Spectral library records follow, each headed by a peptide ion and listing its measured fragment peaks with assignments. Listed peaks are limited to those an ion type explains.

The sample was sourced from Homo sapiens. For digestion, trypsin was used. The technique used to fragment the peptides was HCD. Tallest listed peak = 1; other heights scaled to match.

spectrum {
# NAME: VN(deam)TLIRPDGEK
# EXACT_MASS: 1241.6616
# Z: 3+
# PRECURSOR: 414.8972
peak	m/e	Relative	Annotation
1	102.056	0.10	immonium E
2	129.103	0.76	y1-18
3	130.087	0.70	y1-17
4	147.114	1.00	y1
5	187.145	0.24	int TL-28
6	189.088	0.17	int N(deam)T-28
7	197.129	0.08	int TL-18
8	199.072	0.09	int N(deam)T-18
9	215.104	0.10	b2
10	215.140	0.09	int TL
11	217.083	0.25	int N(deam)T
12	258.146	0.10	y2-18
13	312.156	0.20	int N(deam)TL-18
14	330.168	0.11	int N(deam)TL
15	333.179	0.50	y3
16	407.727	0.15	y7^2+
17	464.269	0.26	y8^2+
18	514.793	0.37	y9^2+
19	545.259	0.17	y5
20	563.302	0.10	y10-18^2+
21	563.798	0.17	y10-17^2+
22	572.307	0.79	y10^2+
23	701.361	0.20	y6
24	796.436	0.07	y7-18
25	814.446	0.28	y7
26	927.529	0.15	y8
}
Confidence: 99%